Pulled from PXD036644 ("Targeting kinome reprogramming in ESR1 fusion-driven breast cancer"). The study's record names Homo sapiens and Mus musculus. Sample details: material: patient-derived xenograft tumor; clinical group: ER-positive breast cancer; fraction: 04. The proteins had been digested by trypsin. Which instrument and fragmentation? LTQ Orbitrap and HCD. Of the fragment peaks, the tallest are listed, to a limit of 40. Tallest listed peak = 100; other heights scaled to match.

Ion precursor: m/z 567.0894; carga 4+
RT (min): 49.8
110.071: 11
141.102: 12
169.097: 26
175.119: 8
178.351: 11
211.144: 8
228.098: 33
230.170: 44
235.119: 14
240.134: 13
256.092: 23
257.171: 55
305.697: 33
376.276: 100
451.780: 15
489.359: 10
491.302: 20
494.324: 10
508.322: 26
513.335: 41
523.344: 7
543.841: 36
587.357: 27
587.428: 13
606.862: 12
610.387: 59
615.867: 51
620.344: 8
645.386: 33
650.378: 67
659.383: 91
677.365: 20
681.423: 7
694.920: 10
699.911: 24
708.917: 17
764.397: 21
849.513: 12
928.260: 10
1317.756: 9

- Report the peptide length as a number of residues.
  It contains 16 residues.

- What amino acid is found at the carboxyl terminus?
  Lysine (K).

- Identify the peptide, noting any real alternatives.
  [TMT6plex]-K[TMT6plex]PMSLASGSVPAAPHK[TMT6plex], 99%

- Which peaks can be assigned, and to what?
  376.276 [y1+] | 513.335 [y2+] | 257.171 [y2++] | 610.387 [y3+] | 305.697 [y3++] | 681.423 [y4+] | 849.513 [y6+] | 587.428 [b1+] | 451.780 [b4++] | 508.322 [b5++] | 543.841 [b6++] | 587.357 [b7++] | 615.867 [b8++] | 1317.756 [b9+] | 659.383 [b9++] | 708.917 [b10++] | 606.862 [b8-H2O++] | 650.378 [b9-H2O++] | 699.911 [b10-H2O++] | 141.102 [PA-CO internal] | 169.097 [PA internal] | 235.119 [PH internal] | 240.134 [PAA internal] | 110.071 [Imm-H] | 230.170 [whole tag]

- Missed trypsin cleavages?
  Zero.

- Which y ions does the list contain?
  y1, y2, y3, y4 and y6.